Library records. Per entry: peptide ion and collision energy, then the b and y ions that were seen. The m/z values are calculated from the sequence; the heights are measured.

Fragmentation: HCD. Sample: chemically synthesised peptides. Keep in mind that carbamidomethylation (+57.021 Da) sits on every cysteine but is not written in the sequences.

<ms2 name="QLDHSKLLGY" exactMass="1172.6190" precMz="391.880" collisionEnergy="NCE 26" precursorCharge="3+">
<mz_array>182.081 239.103 466.745 523.287 680.398 593.366 496.780 352.187 581.268</mz_array>
<intensity_array>100.0 68.8 24.5 20.9 18.0 6.9 6.3 5.4 5.2</intensity_array>
<annotation>"y1" "y2" "y8++" "y9++" "y6" "y5" "b9++" "y3" "b5"</annotation>
</ms2>

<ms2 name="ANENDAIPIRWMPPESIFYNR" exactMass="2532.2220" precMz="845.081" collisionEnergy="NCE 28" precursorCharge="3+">
<mz_array>903.461 561.783 1122.558 1411.679 1025.505 960.003 995.522 186.087 1110.057 1174.578 1053.036 798.393 728.321 544.200 599.294 315.130 706.343 712.378</mz_array>
<intensity_array>100.0 84.4 53.2 18.4 16.6 15.6 15.6 12.3 12.1 11.9 10.1 8.5 7.6 6.3 4.6 4.5 3.9 3.8</intensity_array>
<annotation>"y14++" "y9++" "y9" "b12" "y8" "y15++" "y16++" "b2" "y18++" "y19++" "y17++" "y12++" "b7" "b5" "y4" "b3" "b12++" "y5"</annotation>
</ms2>

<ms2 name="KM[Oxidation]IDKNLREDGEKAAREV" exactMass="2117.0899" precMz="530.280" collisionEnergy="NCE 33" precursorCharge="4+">
<mz_array>545.304 430.235 430.239 474.267 538.957 664.006 614.994 337.203 723.356 630.321 630.324 577.299 673.399 504.249 525.272 865.445 403.230 118.086 195.114 273.156 743.884 487.749 276.138 548.951 658.835 807.932 686.863 787.404 572.811 496.258 458.244 482.573 859.463 859.471 632.344 389.222 667.678 401.725 552.270 247.129</mz_array>
<intensity_array>100.0 50.5 50.5 48.4 37.1 36.9 28.9 25.0 23.8 23.5 23.5 12.6 11.2 10.4 9.7 9.3 7.3 7.2 7.2 6.8 6.2 6.1 6.1 6.0 4.5 4.3 4.0 3.6 3.3 3.1 3.0 2.6 2.4 2.4 1.9 1.9 1.7 1.2 1.2 0.7</intensity_array>
<annotation>"y5" "y8++" "b7++" "y4" "y14+++" "y17+++" "y16+++" "y6++" "b12++" "y11++" "b10++" "y15+++" "y6" "b4" "b13+++" "y15++" "y3" "y1" "b3++" "y5++" "y13++" "y9++" "b2" "b14+++" "b11++" "y14++" "y12++" "b13++" "b9++" "y13+++" "y12+++" "b12+++" "y8" "b7" "b5" "b3" "b17+++" "y7++" "y10++" "y2"</annotation>
</ms2>

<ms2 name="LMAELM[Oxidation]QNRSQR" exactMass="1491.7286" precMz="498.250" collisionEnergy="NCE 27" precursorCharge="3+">
<mz_array>624.809 690.330 589.291 524.769 245.132 468.227 175.119 316.169 390.210 394.710 445.212 558.296</mz_array>
<intensity_array>100.0 32.5 11.4 8.6 7.3 2.7 1.5 1.3 0.8 0.6 0.6 0.3</intensity_array>
<annotation>"y10++" "y11++" "y9++" "y8++" "b2" "y7++" "y1" "b3" "y3" "y6++" "b4" "b5"</annotation>
</ms2>

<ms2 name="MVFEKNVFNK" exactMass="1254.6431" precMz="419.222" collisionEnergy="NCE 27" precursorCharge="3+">
<mz_array>513.274 562.809 749.430 621.336 408.224 878.473 231.116 261.156 375.219 147.113 439.740 507.293 1025.542 378.185 507.227 254.150 635.322</mz_array>
<intensity_array>100.0 45.7 21.5 16.8 15.6 14.0 13.5 10.6 10.3 7.9 7.1 6.6 3.1 0.8 0.5 0.5 0.5</intensity_array>
<annotation>"y8++" "y9++" "y6" "y5" "y3" "y7" "b2" "y2" "y6++" "y1" "y7++" "y4" "y8" "b3" "b4" "y4++" "b5"</annotation>
</ms2>

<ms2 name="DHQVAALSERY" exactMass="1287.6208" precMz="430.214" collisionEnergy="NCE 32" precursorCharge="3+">
<mz_array>554.257 381.152 480.220 551.257 253.093 667.341 622.294 738.378 467.225 338.182 182.081 277.632 276.132 334.174 809.415 735.378</mz_array>
<intensity_array>100.0 51.5 42.4 32.2 30.3 24.0 23.6 17.4 15.8 11.3 7.2 2.6 2.2 1.2 1.1 0.7</intensity_array>
<annotation>"y4" "b3" "b4" "b5" "b2" "y5" "b6" "y6" "y3" "y2" "y1" "y4++" "b5++" "y5++" "y7" "b7"</annotation>
</ms2>

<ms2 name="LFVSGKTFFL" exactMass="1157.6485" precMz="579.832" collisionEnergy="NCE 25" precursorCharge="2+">
<mz_array>261.160 898.503 799.435 712.403 880.493 360.228 279.170 132.102 1045.572 1027.561 449.755 447.260 655.381 514.284 523.289 733.424 440.750 527.286 632.377 504.282 426.239</mz_array>
<intensity_array>100.0 78.2 63.0 17.6 13.9 11.4 11.0 9.5 8.0 7.5 4.8 3.9 2.1 2.0 1.9 1.7 1.5 1.0 0.9 0.7 0.5</intensity_array>
<annotation>"b2" "y8" "y7" "y6" "b8" "b3" "y2" "y1" "y9" "b9" "y8++" "b4" "y5" "b9++" "y9++" "b7" "b8++" "y4" "b6" "b5" "y3"</annotation>
</ms2>

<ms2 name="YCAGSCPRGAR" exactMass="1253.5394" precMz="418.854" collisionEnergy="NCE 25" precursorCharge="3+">
<mz_array>466.230 546.245 430.711 324.101 402.201 175.119 395.138 358.685 278.669 303.178 556.331 246.156</mz_array>
<intensity_array>100.0 46.4 20.7 7.7 1.5 0.9 0.7 0.6 0.6 0.3 0.1 0.1</intensity_array>
<annotation>"y9++" "y10++" "y8++" "b2" "y7++" "y1" "b3" "y6++" "y5++" "y3" "y5" "y2"</annotation>
</ms2>